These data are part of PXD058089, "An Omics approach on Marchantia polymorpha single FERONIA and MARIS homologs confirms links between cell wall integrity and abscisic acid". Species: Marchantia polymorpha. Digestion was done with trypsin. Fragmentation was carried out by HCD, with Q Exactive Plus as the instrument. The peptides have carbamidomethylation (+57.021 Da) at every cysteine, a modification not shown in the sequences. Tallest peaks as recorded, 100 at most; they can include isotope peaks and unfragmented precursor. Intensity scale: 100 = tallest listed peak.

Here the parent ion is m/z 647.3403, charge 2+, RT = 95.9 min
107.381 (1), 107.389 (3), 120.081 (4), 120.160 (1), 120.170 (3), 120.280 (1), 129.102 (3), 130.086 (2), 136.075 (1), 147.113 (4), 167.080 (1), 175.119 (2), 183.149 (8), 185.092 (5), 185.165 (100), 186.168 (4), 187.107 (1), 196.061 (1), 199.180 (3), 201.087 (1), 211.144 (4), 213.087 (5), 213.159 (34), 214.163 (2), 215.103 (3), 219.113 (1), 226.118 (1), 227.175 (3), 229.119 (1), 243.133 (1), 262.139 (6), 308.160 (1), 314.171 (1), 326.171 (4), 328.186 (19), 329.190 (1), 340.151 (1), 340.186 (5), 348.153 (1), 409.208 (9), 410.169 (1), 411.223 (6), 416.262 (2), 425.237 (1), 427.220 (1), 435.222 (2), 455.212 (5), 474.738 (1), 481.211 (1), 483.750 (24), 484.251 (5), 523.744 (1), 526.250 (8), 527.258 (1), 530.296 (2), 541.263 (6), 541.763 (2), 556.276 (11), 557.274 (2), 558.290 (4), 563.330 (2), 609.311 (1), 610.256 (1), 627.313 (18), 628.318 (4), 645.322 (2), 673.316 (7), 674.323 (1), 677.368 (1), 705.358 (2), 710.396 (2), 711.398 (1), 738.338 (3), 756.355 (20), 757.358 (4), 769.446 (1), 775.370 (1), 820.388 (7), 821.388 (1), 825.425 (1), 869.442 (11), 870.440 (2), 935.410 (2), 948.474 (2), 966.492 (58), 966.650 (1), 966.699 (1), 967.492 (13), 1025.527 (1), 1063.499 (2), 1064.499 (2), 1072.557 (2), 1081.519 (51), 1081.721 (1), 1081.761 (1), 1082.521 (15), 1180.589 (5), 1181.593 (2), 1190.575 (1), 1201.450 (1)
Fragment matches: 120.081 imm F, 129.102 y1-H2O, 130.086 y1-NH3, 147.113 y1, 183.149 internal-PL-CO, 185.092 internal-DP-CO, 185.165 a2, 186.168 a2 isotope, 187.107 internal-VD-CO, 201.087 internal-EA, 211.144 internal-PL, 213.087 internal-DP, 213.159 b2, 214.163 b2 isotope, 215.103 internal-VD, 219.113 internal-AF, 243.133 internal-LE, 262.139 y2, 314.171 internal-LEA, 326.171 internal-DPL, 328.186 b3, 329.190 b3 isotope, 340.186 internal-PLE, 348.153 internal-EAF, 409.208 y3, 410.169 internal-FFD, 411.223 internal-PLEA, 425.237 b4, 435.222 y7++, 455.212 internal-DPLE, 481.211 internal-AFFD, 483.750 y8++, 484.251 y8++ isotope, 541.263 y9++, 541.763 y9++ isotope, 556.276 y4, 558.290 internal-PLEAF, 627.313 y5, 628.318 y5 isotope, 705.358 internal-PLEAFF, 738.338 y6-H2O, 756.355 y6, 757.358 y6 isotope, 869.442 y7, 870.440 y7 isotope, 948.474 y8-H2O, 966.492 y8, 967.492 y8 isotope, 1063.499 y9-H2O, 1064.499 y9-NH3, 1081.519 y9, 1082.521 y9 isotope, 1180.589 y10, 1181.593 y10 isotope
Plausible peptides:
* LVDPLEAFFDK 99%
Calculated mass: 1292.6653 Da; Share of listed intensity explained: 86%; Backbone bonds with an ion: 10 of 10; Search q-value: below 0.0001; Protein: glycine--tRNA ligase (AXG93_4804s1110, A0A176VQ75); Protein positions: 963-973; Observed mass: 1292.666 Da; Order not fixed by the main ion series: none